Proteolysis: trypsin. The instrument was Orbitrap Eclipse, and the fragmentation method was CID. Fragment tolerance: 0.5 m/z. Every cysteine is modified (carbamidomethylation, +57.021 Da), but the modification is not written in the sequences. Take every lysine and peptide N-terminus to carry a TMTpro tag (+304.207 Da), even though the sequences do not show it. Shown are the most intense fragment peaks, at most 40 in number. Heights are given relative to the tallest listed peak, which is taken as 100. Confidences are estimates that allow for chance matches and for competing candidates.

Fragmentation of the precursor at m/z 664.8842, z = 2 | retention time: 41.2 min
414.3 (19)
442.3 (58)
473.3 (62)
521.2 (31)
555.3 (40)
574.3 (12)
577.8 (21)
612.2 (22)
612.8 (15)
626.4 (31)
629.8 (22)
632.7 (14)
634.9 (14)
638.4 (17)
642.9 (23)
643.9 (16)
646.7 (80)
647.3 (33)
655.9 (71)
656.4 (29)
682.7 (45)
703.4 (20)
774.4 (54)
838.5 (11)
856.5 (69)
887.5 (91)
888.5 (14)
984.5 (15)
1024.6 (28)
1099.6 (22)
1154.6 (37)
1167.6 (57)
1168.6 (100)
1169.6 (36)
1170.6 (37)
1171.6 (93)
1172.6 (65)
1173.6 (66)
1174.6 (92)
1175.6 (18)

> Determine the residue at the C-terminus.
Arginine (R)

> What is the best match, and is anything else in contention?
HLATEQGIR
Chance of being right: 99%
Also possible: none

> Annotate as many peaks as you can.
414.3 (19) [a1]
442.3 (58) [b1]
473.3 (62) [y4]
521.2 (31) [b7^2]
555.3 (40) [b2]
574.3 (12) [?]
577.8 (21) [b8^2]
612.2 (22) [?]
612.8 (15) [?]
626.4 (31) [b3]
629.8 (22) [?]
632.7 (14) [?]
634.9 (14) [?]
638.4 (17) [?]
642.9 (23) [?]
643.9 (16) [?]
646.7 (80) [?]
647.3 (33) [?]
655.9 (71) [precursor-18^2]
656.4 (29) [?]
682.7 (45) [?]
703.4 (20) [y6]
774.4 (54) [y7]
838.5 (11) [b5-18]
856.5 (69) [b5]
887.5 (91) [y8]
888.5 (14) [y8 M+1]
984.5 (15) [b6]
1024.6 (28) [b7-17]
1099.6 (22) [?]
1154.6 (37) [b8]
1167.6 (57) [?]
1168.6 (100) [?]
1169.6 (36) [?]
1170.6 (37) [?]
1171.6 (93) [?]
1172.6 (65) [?]
1173.6 (66) [?]
1174.6 (92) [?]
1175.6 (18) [?]

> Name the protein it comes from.
S-adenosyl methyltransferase (KY5_6583c, A0A291QIR1), residues 84 to 92.